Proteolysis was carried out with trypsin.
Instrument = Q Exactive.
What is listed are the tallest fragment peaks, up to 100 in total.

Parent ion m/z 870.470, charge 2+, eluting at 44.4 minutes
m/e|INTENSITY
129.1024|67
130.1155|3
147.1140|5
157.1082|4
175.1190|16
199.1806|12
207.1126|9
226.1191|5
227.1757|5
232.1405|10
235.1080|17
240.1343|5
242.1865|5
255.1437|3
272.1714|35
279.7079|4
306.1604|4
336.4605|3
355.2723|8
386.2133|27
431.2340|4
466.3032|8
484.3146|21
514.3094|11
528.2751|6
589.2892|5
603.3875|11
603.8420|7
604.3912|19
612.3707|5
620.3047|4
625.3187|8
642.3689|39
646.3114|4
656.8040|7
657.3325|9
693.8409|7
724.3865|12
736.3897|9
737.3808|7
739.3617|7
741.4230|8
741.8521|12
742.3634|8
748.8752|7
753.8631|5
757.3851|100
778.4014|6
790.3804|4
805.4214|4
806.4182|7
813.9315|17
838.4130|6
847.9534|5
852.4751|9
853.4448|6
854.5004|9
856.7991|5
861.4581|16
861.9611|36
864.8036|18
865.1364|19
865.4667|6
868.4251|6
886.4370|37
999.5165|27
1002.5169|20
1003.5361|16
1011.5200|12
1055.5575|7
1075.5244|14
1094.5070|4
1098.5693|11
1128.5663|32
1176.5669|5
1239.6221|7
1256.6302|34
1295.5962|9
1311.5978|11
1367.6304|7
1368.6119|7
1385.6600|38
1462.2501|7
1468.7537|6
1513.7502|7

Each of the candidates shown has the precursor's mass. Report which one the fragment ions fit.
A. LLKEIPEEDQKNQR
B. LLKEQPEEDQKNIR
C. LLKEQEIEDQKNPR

C
How many b and y ions does each candidate match? 9 for A, 11 for B and 21 for C.

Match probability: 99%
Marked peaks: 757.3851 -> y6, 642.3689 -> y5, 1385.6600 -> y11, 886.4370 -> y7, 861.9611 -> precursor-NH3++, 272.1714 -> y2, 1256.6302 -> y10, 1128.5663 -> y9, 999.5165 -> y8, 386.2133 -> y3, 484.3146 -> b4, 813.9315 -> y13++, 175.1190 -> y1, 861.4581 -> precursor-H2O++, 724.3865 -> b6-NH3, 199.1806 -> a2, 1098.5693 -> b9, 514.3094 -> y4, 854.5004 -> b7, 741.4230 -> b6, 355.2723 -> b3, 466.3032 -> b4-H2O, 748.8752 -> y12-NH3++, 1513.7502 -> y12, 1468.7537 -> b12, 868.4251 -> y7-H2O, 242.1865 -> int LK, 227.1757 -> b2, 612.3707 -> b5, 805.4214 -> y13-NH3++, 620.3047 -> y10-NH3++, 157.1082 -> y1-H2O, 255.1437 -> y2-NH3